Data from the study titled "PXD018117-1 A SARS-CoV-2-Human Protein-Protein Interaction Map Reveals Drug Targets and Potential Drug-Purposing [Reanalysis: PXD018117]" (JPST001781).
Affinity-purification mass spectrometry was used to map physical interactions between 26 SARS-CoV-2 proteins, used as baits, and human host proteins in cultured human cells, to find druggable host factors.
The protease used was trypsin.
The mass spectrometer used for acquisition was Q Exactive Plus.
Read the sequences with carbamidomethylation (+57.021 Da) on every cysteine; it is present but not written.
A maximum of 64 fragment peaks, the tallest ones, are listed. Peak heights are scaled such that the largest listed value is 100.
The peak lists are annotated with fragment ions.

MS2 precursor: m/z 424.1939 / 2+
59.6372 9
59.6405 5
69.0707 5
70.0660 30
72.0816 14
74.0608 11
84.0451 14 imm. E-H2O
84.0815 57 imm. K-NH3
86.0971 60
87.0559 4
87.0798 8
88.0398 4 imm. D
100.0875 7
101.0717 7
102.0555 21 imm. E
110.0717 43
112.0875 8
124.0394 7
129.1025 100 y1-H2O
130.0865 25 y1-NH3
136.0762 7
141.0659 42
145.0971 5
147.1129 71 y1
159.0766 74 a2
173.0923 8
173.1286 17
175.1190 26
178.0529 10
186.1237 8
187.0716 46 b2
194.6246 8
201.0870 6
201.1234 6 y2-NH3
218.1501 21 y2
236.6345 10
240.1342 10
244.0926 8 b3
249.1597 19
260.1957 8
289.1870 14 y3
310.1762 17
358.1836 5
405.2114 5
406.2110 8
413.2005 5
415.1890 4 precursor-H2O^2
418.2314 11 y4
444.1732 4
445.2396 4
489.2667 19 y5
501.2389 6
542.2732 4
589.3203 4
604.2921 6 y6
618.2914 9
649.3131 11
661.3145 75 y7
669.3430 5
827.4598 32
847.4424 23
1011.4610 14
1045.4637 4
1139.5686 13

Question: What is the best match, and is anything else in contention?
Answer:
1. GEGDAEAAK (prob. 0.99)

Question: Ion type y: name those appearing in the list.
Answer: y1, y2, y3, y4, y5, y6 and y7.